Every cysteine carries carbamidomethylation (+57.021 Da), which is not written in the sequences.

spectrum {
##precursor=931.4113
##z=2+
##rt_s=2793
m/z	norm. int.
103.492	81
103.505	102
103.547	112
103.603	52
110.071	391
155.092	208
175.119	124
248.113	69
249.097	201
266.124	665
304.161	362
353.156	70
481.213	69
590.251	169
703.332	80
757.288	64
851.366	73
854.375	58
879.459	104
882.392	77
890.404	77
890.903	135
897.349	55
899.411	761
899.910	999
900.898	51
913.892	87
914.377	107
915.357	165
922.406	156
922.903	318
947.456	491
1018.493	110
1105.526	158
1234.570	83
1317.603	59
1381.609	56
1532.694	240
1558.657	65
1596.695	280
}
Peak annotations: imm(H) (110.07), y1 (175.12), b2-H2O (248.11), b2-NH3 (249.10), b2 (266.12), y2 (304.16), b3 (353.16), b4 (481.21), y5 (590.25), y6 (703.33), b6 (757.29), b8-CH4SO (851.37), b8-H2O (897.35), prec-CH4SO(2+) (899.41), prec-CH4SO(2+) iso1 (899.91), b8 (915.36), prec-H2O(2+) (922.41), prec-NH3(2+) (922.90), y8 (947.46), y9 (1018.49), y10 (1105.53), y11 (1234.57), y12-CH4SO (1317.60), y12 (1381.61), y14-CH4SO (1532.69), b14 (1558.66), y14 (1596.70)
Candidate peptides: {"HQSQM(ox)ESAPFLGNDER": "high"}
Modifications: oxidation on M5 | Molecular formula: C76H116N24O29S | Cleavages seen: 11 of 15 | Residues the ladder does not order: H1-Q2, P9-F10, G12-D14

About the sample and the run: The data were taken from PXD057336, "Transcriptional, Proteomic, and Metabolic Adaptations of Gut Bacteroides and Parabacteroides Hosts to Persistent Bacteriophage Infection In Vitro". Digest: trypsin. Measured on Orbitrap Exploris 480 (HCD).